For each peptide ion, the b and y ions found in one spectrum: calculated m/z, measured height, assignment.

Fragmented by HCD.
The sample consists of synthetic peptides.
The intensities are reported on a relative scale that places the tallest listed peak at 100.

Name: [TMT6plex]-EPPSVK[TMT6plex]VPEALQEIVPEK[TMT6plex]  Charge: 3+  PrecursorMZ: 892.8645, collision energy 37
(602.37, 100) y3
(359.21, 58) b1
(376.28, 24) y1
(598.38, 24) b7++
(548.84, 20) b6++
(701.44, 20) y4
(932.04, 19) b13++
(711.42, 18) b9++
(746.94, 14) b10++
(867.51, 11) b12++
(803.48, 9) b11++
(988.58, 8) b14++
(814.52, 7) y5
(1159.69, 7) y17++
(456.27, 6) b2
(943.57, 6) y6
(1038.11, 5) b15++
(301.69, 4) y3++
(505.32, 4) y2
(739.42, 4) b5
(1481.84, 4) y11
(1071.62, 3) y7
(1096.68, 3) b6
(640.35, 2) b4
(969.59, 2) y13++
(1195.75, 2) b7
(1062.64, 1) y15++
(1111.16, 1) y16++
(1151.16, 1) b17++
(1184.71, 1) y8
(1255.75, 1) y9

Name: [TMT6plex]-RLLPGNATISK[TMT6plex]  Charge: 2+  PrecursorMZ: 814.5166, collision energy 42
(386.27, 100) b1
(463.31, 79) y2
(376.28, 65) y1
(1016.59, 54) y8
(499.36, 29) b2
(576.39, 28) y3
(612.44, 25) b3
(677.44, 20) y4
(880.56, 12) b6
(748.48, 10) y5
(919.54, 10) y7
(440.78, 9) b6++
(476.30, 9) b7++
(526.82, 9) b8++
(766.51, 7) b5
(1052.64, 7) b8
(1252.76, 7) b10
(951.59, 5) b7
(1129.68, 5) y9
(1242.76, 5) y10

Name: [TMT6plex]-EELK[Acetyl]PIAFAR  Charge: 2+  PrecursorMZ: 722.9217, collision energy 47
(175.12, 100) y1
(488.26, 74) b2
(359.21, 49) b1
(771.45, 39) b4
(601.34, 34) b3
(674.40, 17) y6
(246.16, 15) y2
(464.26, 10) y4
(393.22, 8) y3
(600.35, 6) b8++
(957.59, 5) y8
(844.50, 4) y7
(1086.63, 4) y9
(577.35, 2) y5
(868.50, 2) b5
(981.58, 2) b6

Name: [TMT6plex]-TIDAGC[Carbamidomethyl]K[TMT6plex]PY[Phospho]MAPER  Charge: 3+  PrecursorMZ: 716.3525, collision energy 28
(602.84, 100) b7++
(794.86, 71) y11++
(559.33, 52) b3
(175.12, 35) y1
(873.92, 32) b11++
(943.37, 31) y7
(986.97, 23) b13++
(401.21, 20) y3
(650.82, 14) y8++
(331.22, 10) b1
(759.35, 8) y10++
(838.40, 8) b10++
(852.38, 8) y12++
(444.30, 6) b2
(772.88, 6) b9++
(630.37, 5) b4
(908.92, 5) y13++
(472.25, 4) y4
(730.84, 4) y9++
(472.19, 3) y7++

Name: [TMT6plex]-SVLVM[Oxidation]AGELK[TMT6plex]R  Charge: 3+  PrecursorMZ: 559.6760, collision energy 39
(529.35, 100) b3
(628.42, 68) b4
(416.27, 67) b2
(175.12, 53) y1
(323.23, 47) y3++
(317.20, 33) b1
(451.78, 30) y6++
(831.52, 8) y5
(902.56, 8) y6
(751.95, 6) b10++
(266.69, 5) y2++
(645.46, 5) y3
(387.76, 4) y4++
(631.38, 4) y9++
(775.46, 4) b5
(525.30, 2) y7++
(574.84, 2) y8++
(680.91, 2) y10++
(1032.56, 1) b8

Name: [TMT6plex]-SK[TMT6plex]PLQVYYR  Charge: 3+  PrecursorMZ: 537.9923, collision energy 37
(506.83, 100) b5++
(556.37, 66) b6++
(175.12, 63) y1
(938.51, 43) y7
(337.73, 31) b2++
(442.80, 30) b4++
(637.90, 28) b7++
(719.43, 16) b8++
(648.39, 12) y8++
(317.20, 11) b1
(501.25, 9) y3
(600.31, 9) y4
(338.18, 7) y2
(841.46, 6) y6
(386.26, 3) b3++
(674.46, 3) b2
(1012.66, 2) b5
(1111.72, 1) b6

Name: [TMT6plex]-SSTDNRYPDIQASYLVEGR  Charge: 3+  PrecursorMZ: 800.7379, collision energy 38
(633.30, 100) b9++
(620.31, 97) b4
(890.95, 78) y15++
(232.14, 66) y2
(1135.61, 56) y10
(445.73, 38) b6++
(832.91, 31) b13++
(1347.69, 25) y12
(175.12, 22) y1
(914.44, 22) b14++
(970.98, 19) b15++
(894.47, 16) y8
(753.87, 12) b11++
(789.39, 12) b12++
(823.43, 12) y7
(1022.53, 12) y9
(317.20, 9) b1
(505.28, 9) b3

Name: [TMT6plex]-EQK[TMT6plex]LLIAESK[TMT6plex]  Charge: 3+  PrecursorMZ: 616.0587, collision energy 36
(535.85, 100) b5++
(663.39, 63) y4
(479.31, 56) b4++
(844.53, 51) b3
(592.39, 50) b6++
(776.47, 41) y5
(463.31, 30) y2
(627.91, 26) b7++
(422.77, 23) b3++
(692.43, 23) b8++
(889.56, 19) y6
(744.48, 15) y9++
(359.21, 12) b1
(376.28, 12) y1
(735.95, 11) b9++
(1002.64, 10) y7
(1070.70, 8) b5
(680.45, 6) y8++
(487.27, 5) b2
(1183.78, 5) b6
(957.61, 4) b4
(1383.86, 3) b8
(1254.82, 2) b7

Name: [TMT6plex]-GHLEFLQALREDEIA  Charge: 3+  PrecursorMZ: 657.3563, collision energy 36
(333.69, 100) b4++
(884.46, 99) b13++
(819.94, 84) b12++
(407.23, 79) b5++
(424.25, 60) b2
(666.38, 45) b4
(813.45, 27) b5
(916.47, 23) y8
(269.17, 20) b3++
(537.33, 17) b3
(1044.53, 17) y9
(463.77, 12) b6++
(527.80, 12) b7++
(1157.62, 12) y10
(203.14, 11) y2
(845.44, 11) y7
(926.53, 10) b6
(563.32, 7) b8++
(212.63, 6) b2++
(287.19, 6) b1
(697.91, 5) b10++
(732.35, 5) y6
(762.43, 4) b11++
(1304.68, 3) y11

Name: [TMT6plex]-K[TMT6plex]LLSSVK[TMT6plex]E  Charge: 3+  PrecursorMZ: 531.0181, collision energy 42
(294.22, 100) b1++
(350.76, 97) b2++
(778.45, 88) y5
(407.30, 74) b3++
(505.32, 74) y2
(494.33, 73) b5++
(450.82, 49) b4++
(691.42, 47) y4
(891.53, 33) y6
(1004.62, 32) y7
(543.87, 26) b6++
(604.39, 26) y3
(587.43, 25) b1
(987.66, 23) b5
(700.51, 20) b2
(900.63, 15) b4
(813.60, 13) b3
(1086.73, 7) b6
(148.06, 5) y1

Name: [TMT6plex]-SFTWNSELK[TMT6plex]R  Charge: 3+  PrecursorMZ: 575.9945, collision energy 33
(776.43, 100) b9++
(323.23, 96) y3++
(565.32, 90) b3
(175.12, 88) y1
(705.39, 31) y9++
(751.40, 31) b4
(581.33, 27) y7++
(631.86, 24) y8++
(317.20, 21) b1
(464.27, 19) b2
(865.44, 17) b5
(431.27, 15) y5++
(1081.52, 15) b7
(488.29, 13) y6++
(387.76, 10) y4++
(975.58, 9) y6
(645.46, 8) y3
(861.54, 8) y5
(266.69, 6) y2++
(952.47, 6) b6

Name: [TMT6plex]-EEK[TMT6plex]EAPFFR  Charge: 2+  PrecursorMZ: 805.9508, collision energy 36
(175.12, 100) y1
(637.35, 97) y5
(974.56, 73) b4
(1436.78, 46) b8
(566.31, 41) y4
(1045.59, 39) b5
(523.30, 36) b5++
(626.85, 35) y8++
(645.36, 35) b7++
(718.89, 34) b8++
(359.21, 30) b1
(488.26, 27) b2
(487.78, 26) b4++
(1252.69, 23) y8
(562.33, 22) y7++
(1123.65, 22) y7
(845.51, 20) b3
(571.83, 18) b6++
(766.39, 14) y6
(1289.71, 14) b7
(322.19, 11) y2
(469.26, 3) y3

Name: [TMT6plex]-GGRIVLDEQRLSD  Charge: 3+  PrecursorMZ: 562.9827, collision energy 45
(470.79, 100) b7++
(250.66, 44) b3++
(747.36, 37) y6
(535.31, 28) b8++
(618.32, 23) y5
(599.34, 21) b9++
(862.39, 21) y7
(975.47, 19) y8
(221.08, 18) y2
(344.21, 13) b2
(356.74, 13) b5++
(413.28, 13) b6++
(134.04, 11) y1
(287.19, 8) b1
(1074.54, 8) y9
(940.58, 6) b7
(307.20, 5) b4++
(500.31, 5) b3

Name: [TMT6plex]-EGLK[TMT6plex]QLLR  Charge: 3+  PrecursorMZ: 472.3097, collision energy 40
(175.12, 100) y1
(507.82, 85) b5++
(443.79, 71) b4++
(564.36, 30) b6++
(528.86, 25) y7++
(416.23, 21) b2
(620.91, 16) b7++
(359.21, 14) b1
(288.20, 7) y2
(401.29, 6) y3
(500.35, 2) y6++
(1056.71, 2) y7
(886.60, 1) y5
(1014.63, 1) b5